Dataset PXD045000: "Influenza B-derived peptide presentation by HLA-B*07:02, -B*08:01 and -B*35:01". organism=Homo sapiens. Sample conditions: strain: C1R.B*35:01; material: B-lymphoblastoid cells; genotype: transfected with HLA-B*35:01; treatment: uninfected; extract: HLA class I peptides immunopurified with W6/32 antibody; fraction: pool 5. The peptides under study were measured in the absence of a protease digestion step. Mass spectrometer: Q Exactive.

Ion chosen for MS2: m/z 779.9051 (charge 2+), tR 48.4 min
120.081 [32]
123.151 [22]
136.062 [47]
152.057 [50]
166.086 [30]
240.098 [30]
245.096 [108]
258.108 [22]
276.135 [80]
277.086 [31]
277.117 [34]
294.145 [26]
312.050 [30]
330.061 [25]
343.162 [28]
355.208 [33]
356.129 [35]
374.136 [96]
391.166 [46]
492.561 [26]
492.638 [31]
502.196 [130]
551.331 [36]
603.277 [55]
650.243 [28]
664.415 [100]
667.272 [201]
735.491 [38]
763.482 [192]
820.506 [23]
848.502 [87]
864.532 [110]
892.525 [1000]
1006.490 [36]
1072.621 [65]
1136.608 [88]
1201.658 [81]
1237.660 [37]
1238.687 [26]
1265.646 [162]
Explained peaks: 166.086 = y(1); 294.145 = y(2); 667.272 = y(5); 355.208 = b(3); 551.331 = b(5); 664.415 = b(6); 763.482 = b(7); 892.525 = b(8); 1136.608 = b(10); 1265.646 = b(11); 276.135 = y(2)-18; 277.117 = y(2)-17; 603.277 = y(5)-64; 650.243 = y(5)-17; 1072.621 = b(10)-64; 1201.658 = b(11)-64; 735.491 = a(7); 864.532 = a(8); 1237.660 = a(11); 240.098 = int. EQ-18; 245.096 = int. PM[Oxidation]; 258.108 = int. EQ; 277.086 = int. M[Oxidation]E; 356.129 = int. EPM[Oxidation]-18; 374.136 = int. EPM[Oxidation]; 502.196 = int. PM[Oxidation]EQ; 120.081 = imm(F)
Best candidate: TPRPVIVEPM[Oxidation]EQF
ID confidence: high
Precursor mass error: +6.1 ppm
Intensity explained: 86%
Cleavages seen: 8 of 12
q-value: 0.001
Protein: Paraspeckle component 1 (PSPC1, Q8WXF1)
Position in protein: 226-238
Taxon: Homo sapiens
Precursor neutral mass: 1557.796 Da
Order not fixed by the main ion series: T1-R3, P4-V5, P9-M10